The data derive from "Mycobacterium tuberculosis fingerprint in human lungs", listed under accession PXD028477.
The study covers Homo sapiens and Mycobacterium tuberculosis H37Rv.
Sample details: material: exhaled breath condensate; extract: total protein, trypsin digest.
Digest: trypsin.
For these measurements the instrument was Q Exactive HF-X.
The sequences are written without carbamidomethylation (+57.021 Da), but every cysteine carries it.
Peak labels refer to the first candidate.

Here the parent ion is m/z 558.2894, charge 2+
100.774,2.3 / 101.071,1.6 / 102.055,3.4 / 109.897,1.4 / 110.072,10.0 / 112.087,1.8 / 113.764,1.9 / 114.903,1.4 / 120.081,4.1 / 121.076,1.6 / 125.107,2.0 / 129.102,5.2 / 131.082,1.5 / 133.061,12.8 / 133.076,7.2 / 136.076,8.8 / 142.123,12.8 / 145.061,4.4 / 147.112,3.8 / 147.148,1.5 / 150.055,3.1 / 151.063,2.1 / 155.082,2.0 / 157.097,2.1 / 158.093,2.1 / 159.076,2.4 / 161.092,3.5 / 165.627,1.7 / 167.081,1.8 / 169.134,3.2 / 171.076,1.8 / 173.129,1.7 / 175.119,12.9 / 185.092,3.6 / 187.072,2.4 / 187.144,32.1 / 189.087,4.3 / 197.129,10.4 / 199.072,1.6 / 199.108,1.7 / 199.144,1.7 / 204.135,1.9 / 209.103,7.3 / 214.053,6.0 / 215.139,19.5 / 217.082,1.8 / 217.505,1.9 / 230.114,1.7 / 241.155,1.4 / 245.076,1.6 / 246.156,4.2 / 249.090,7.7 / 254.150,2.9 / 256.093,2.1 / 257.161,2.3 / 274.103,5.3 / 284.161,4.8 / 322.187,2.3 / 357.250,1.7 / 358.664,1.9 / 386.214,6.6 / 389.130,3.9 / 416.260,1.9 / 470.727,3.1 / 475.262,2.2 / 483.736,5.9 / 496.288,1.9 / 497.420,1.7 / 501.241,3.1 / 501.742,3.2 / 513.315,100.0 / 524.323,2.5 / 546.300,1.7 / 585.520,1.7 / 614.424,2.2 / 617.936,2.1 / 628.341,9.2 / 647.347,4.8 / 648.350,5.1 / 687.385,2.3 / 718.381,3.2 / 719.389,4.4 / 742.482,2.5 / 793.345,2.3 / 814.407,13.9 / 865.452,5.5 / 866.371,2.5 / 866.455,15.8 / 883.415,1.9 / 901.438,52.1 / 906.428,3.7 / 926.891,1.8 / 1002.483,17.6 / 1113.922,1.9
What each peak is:
175.119	y1
246.156	y2
416.260	y4
513.315	y5
257.161	y5++
628.341	y6
814.407	y8
901.438	y9
1002.483	y10
501.742	y10++
215.139	b2
158.093	y1-NH3
496.288	y5-NH3
197.129	b2-H2O
284.161	b3-H2O
187.144	a2
145.061	internal SG
155.082	internal PG
159.076	internal GE-CO
161.092	internal TS-CO
171.076	internal TS-H2O
187.072	internal GE
189.087	internal TS
217.082	internal ED-CO
245.076	internal ED
256.093	internal SGE-H2O
274.103	internal SGE
389.130	internal SGED
102.055	Imm-E
112.087	Imm-R-NH3
Best candidate: ITSGEDPGIAR
Match confidence: near certain
Modifications: none
Chemical formula: C46H78N14O18
Monoisotopic mass: 1114.5619 Da
Backbone bonds with an ion: 8 of 10
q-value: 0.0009
Protein's organism: Mycobacterium tuberculosis
Precursor neutral mass: 1114.564 Da